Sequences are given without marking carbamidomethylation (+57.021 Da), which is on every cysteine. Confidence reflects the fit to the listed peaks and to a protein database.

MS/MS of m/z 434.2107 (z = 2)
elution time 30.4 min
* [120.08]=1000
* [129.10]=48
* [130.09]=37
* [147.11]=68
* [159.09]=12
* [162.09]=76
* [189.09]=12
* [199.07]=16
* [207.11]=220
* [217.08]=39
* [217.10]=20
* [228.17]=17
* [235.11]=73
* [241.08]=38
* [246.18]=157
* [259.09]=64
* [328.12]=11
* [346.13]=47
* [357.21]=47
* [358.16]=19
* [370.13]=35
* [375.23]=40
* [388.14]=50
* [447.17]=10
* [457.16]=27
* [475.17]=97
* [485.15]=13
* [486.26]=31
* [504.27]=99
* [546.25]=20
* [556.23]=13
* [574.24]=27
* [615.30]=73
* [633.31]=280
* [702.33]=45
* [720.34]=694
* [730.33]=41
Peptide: FSEEEVK (confidence 0.99)
Chemical formula: C38H58N8O15
Monoisotopic mass: 866.4022 Da
Precursor mass error: +5.4 ppm
Explained intensity: 93%
Backbone bonds with an ion: 6 of 6
Measured neutral mass: 866.407 Da
Residues whose order the peaks leave open: none
What each peak is:
* [120.08]=1000 immonium F
* [129.10]=48 y1-H2O
* [130.09]=37 y1-NH3
* [147.11]=68 y1
* [159.09]=12 none
* [162.09]=76 none
* [189.09]=12 int SE-CO
* [199.07]=16 int SE-H2O
* [207.11]=220 a2
* [217.08]=39 int SE
* [217.10]=20 b2-H2O
* [228.17]=17 y2-H2O
* [235.11]=73 b2
* [241.08]=38 int EE-H2O
* [246.18]=157 y2
* [259.09]=64 int EE
* [328.12]=11 int SEE-H2O
* [346.13]=47 int SEE
* [357.21]=47 y3-H2O
* [358.16]=19 int EEV
* [370.13]=35 int EEE-H2O
* [375.23]=40 y3
* [388.14]=50 int EEE
* [447.17]=10 none
* [457.16]=27 none
* [475.17]=97 int SEEE
* [485.15]=13 none
* [486.26]=31 y4-H2O
* [504.27]=99 y4
* [546.25]=20 none
* [556.23]=13 none
* [574.24]=27 none
* [615.30]=73 y5-H2O
* [633.31]=280 y5
* [702.33]=45 y6-H2O
* [720.34]=694 y6
* [730.33]=41 none

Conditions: This one is from Homo sapiens. Proteolysis: trypsin. Fragmentation technique: HCD.